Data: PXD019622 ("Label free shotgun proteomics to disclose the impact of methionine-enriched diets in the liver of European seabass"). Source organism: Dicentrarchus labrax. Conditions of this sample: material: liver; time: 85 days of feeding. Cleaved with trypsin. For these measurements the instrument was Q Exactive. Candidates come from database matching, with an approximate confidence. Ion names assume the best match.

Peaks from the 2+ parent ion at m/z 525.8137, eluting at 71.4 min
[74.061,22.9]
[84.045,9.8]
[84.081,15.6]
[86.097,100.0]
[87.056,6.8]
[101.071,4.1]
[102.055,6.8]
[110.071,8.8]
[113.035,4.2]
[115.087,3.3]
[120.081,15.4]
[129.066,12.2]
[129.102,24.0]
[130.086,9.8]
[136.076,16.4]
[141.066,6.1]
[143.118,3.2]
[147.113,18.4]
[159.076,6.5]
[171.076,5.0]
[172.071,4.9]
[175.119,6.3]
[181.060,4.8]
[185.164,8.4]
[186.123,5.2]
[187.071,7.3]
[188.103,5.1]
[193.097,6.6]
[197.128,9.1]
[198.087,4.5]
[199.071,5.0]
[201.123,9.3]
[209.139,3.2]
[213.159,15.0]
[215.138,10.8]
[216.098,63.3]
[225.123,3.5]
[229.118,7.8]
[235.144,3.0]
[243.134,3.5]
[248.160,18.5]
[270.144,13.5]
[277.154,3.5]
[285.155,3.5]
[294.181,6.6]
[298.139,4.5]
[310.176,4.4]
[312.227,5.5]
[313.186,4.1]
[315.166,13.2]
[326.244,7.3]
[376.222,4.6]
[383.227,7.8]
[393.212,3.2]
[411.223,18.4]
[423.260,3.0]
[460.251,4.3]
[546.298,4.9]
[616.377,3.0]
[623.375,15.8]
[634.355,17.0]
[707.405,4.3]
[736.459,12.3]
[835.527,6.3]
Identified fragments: 147.113: y_1, 248.160: y_2, 411.223: y_3, 623.375: y_5, 736.459: y_6, 835.527: y_7, 216.098: b_2, 315.166: b_3, 129.102: y_1-H2O, 130.086: y_1-NH3, 393.212: y_3-H2O, 198.087: b_2-H2O, 199.071: b_2-NH3, 298.139: b_3-NH3, 74.061: a_1, 188.103: a_2, 185.164: VL-CO internal, 213.159: VL internal, 277.154: LY internal, 312.227: VLV internal, 326.244: LVL internal, 376.222: VLY internal, 84.081: Imm-K-NH3, 86.097: Imm-L/I, 87.056: Imm-N, 136.076: Imm-Y
Best match: TNVLVLYTK
Probability: 99%
Other contenders: none close
Formula: C49H83N11O14
Monoisotopic mass: 1049.6121 Da
Bond coverage: 6 of 8
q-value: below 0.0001
Protein match: Protein disulfide-isomerase A5 (pdia5, A0A8C4E1I1)
Observed mass: 1049.613 Da
Order not fixed by the main ion series: T1-N2, V5-L6